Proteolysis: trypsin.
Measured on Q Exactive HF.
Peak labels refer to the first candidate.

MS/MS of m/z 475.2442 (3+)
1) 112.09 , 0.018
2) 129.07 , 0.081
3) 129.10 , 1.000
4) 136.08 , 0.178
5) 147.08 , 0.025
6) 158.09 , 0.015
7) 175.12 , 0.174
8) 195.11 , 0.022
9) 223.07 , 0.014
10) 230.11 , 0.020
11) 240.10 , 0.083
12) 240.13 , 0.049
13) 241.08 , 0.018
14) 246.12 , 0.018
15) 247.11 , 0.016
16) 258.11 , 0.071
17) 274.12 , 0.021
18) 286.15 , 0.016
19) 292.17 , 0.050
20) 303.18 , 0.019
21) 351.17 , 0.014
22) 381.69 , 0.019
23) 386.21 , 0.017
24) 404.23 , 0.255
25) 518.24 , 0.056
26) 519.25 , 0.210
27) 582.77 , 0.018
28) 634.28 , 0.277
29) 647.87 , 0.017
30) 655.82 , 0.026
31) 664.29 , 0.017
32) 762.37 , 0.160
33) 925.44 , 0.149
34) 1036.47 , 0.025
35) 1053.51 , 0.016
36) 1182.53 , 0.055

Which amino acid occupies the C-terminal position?
Arginine, symbol R.

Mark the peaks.
175.12 y1, 303.18 y2, 404.23 y3, 519.25 y4, 634.28 y5, 762.37 y6, 381.69 y6++, 925.44 y7, 1053.51 y8, 1182.53 y9, 655.82 y10++, 158.09 y1-NH3, 286.15 y2-NH3, 1036.47 y8-NH3, 518.24 y8-H2O++, 582.77 y9-H2O++, 230.11 int TQ, 240.10 int EQ-H2O, 258.11 int EQ, 292.17 int YK, 386.21 int KEQ, 112.09 imm(R-NH3), 136.08 imm(Y)

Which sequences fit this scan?
IKEQYKDDTQR 99%